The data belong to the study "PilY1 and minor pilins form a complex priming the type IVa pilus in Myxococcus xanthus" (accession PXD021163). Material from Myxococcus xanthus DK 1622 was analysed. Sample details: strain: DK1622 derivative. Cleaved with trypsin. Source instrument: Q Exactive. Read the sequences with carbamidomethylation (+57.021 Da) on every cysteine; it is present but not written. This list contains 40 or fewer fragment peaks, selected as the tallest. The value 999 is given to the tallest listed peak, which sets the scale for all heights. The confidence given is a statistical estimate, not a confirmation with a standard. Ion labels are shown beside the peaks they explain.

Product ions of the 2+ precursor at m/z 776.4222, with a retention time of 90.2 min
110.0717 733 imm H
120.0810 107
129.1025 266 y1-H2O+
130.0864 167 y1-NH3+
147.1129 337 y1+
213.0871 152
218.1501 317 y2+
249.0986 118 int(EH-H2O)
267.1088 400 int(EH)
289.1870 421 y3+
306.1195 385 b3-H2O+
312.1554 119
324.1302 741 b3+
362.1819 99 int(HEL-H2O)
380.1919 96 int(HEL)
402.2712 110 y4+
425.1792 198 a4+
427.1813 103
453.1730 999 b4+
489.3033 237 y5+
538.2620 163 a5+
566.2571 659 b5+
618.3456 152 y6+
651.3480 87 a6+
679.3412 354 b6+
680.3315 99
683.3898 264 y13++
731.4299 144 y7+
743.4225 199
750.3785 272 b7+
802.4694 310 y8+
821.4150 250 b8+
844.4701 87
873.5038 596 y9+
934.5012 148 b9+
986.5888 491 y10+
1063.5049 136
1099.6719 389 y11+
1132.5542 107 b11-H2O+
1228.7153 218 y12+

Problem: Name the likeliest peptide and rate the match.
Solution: GEHELLAALESIAAK
Est. probability: 99%

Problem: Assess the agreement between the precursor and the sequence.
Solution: We calculate m/z 776.4225, so the error is -0.4 ppm.

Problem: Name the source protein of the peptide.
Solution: Glycine dehydrogenase (decarboxylating) (gcvP, Q1D7X2), residues 60 to 74.

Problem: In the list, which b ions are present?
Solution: b3, b4, b5, b6, b7, b8 and b9.